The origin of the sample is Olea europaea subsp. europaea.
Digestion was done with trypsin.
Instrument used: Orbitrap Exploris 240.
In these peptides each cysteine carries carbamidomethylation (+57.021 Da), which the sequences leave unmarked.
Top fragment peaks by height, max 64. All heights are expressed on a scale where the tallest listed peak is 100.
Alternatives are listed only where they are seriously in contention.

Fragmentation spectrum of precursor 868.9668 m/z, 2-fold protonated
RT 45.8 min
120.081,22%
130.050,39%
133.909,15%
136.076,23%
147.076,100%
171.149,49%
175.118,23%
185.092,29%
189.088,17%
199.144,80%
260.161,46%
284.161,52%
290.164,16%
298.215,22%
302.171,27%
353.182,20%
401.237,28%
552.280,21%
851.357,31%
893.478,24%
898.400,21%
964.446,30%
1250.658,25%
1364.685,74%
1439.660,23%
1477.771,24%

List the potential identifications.
- TSIVIGGHQIEDNLLQ: 0.99

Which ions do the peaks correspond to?
* 147.076 = y1
* 260.161 = y2
* 189.088 = b2
* 302.171 = b3
* 401.237 = b4
* 893.478 = b9
* 1250.658 = b12
* 1364.685 = b13
* 1477.771 = b14
* 130.050 = y1-NH3
* 284.161 = b3-H2O